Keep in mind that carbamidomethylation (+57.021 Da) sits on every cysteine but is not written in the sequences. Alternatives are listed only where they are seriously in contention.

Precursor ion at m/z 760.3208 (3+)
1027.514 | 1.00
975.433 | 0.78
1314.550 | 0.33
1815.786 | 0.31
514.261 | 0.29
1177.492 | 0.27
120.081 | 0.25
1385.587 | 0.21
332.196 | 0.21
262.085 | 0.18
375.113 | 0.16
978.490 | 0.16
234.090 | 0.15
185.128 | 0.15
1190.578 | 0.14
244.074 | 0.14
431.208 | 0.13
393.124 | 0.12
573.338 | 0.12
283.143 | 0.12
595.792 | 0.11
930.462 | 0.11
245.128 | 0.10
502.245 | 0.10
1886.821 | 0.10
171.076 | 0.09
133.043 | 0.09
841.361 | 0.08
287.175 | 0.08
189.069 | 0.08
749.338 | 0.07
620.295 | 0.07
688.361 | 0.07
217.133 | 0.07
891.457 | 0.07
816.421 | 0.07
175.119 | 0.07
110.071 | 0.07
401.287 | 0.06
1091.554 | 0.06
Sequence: CTMAPFWAHSDPEEMQWR
ID confidence: confident
Also possible: none found
Chemical formula: C100H139N27O29S3
Calculated monoisotopic mass: 2277.9394 Da
Precursor mass error: +0.5 ppm
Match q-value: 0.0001
Matched peaks:
975.43 y7
1314.55 y10
1815.79 y14
1177.49 y9
120.08 imm. F
1385.59 y11
262.09 b2
375.11 b3-H2O
234.09 a2
244.07 b2-H2O
431.21 internal PFW
393.12 b3
245.13 internal PF
502.25 internal APFW
1886.82 y15
133.04 a1
749.34 y5
620.30 y4
217.13 internal PF-CO
175.12 y1
110.07 imm. H

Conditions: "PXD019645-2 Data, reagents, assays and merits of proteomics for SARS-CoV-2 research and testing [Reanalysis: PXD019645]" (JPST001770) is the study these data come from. For digestion, trypsin was used. These spectra were measured on Orbitrap Fusion Lumos.